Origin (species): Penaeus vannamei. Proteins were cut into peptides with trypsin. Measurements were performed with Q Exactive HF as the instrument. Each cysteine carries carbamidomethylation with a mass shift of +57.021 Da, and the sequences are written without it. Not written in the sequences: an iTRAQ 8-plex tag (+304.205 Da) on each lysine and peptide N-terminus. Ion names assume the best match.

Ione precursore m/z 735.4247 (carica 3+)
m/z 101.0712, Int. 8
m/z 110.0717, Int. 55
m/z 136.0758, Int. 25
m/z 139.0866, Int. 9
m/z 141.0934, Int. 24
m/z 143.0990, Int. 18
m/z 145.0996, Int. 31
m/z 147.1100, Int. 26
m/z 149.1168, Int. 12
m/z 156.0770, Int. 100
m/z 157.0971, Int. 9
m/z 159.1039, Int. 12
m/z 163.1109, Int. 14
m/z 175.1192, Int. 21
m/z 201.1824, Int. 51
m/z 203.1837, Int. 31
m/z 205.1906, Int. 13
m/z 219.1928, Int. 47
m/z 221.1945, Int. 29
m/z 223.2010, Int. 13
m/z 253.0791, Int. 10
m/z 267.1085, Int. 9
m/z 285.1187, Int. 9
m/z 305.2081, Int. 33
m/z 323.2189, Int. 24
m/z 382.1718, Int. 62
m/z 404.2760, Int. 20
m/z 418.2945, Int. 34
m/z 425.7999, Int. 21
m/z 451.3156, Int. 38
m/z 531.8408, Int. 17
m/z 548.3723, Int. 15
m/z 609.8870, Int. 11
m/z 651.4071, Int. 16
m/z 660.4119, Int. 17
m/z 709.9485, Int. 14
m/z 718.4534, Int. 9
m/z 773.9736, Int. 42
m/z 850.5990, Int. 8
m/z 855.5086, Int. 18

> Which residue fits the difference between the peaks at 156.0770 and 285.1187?
A residue mass of 129.0426, that of glutamate (E), matches the observed gap of 129.0417.

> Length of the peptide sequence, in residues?
Length: 14 residues.

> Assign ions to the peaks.
* 156.0770 = y1
* 285.1187 = y2
* 382.1718 = y3
* 418.2945 = b1
* 850.5990 = b2
* 425.7999 = b2++
* 531.8408 = b4++
* 609.8870 = b6++
* 660.4119 = b7++
* 709.9485 = b8++
* 773.9736 = b9++
* 855.5086 = b10++
* 267.1085 = y2-H2O
* 651.4071 = b7-H2O++
* 157.0971 = internal GV
* 101.0712 = imm Q
* 110.0717 = imm H
* 136.0758 = imm Y

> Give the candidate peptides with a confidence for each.
1. LKPDGVTVQYLPEH, 0.99

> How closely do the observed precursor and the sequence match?
The theoretical m/z is 735.4227, which gives an error of +2.7 ppm.

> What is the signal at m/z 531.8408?
m/z 531.8408 is due to b4++, that is, the first 4 residues (LKPD), charge 2+.

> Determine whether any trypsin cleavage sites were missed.
No missed sites.